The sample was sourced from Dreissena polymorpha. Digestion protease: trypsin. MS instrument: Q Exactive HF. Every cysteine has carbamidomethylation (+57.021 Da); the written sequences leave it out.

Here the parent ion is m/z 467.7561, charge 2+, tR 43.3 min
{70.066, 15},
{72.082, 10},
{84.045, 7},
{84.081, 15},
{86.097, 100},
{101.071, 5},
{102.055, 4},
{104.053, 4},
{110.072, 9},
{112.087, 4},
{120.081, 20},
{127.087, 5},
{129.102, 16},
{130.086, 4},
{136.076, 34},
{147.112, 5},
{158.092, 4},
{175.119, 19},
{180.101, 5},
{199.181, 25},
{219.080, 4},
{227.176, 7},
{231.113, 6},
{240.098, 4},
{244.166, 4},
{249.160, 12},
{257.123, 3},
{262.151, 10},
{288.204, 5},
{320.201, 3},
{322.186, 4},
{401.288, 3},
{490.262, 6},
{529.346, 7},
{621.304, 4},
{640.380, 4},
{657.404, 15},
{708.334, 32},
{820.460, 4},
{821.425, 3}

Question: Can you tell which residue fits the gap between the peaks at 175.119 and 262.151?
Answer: The match is serine (S): gap 87.032, residue mass 87.032.

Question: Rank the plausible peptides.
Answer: LLSMVESR
Estimated probability: 0.99

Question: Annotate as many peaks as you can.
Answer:
- 72.082: imm(V)
- 84.045: imm(E-18)
- 86.097: imm(L/I)
- 102.055: imm(E)
- 104.053: imm(M)
- 112.087: imm(R-17)
- 158.092: y1-17
- 175.119: y1
- 199.181: a2
- 219.080: internal-SM
- 227.176: b2
- 262.151: y2
- 490.262: y4
- 621.304: y5
- 708.334: y6
- 821.425: y7

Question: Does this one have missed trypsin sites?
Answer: No site was missed.

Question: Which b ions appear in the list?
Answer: b2.

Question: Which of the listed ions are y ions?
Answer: y1, y2, y4, y5, y6 and y7.

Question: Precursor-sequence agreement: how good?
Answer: Error +2.5 ppm vs. calculated m/z 467.7550.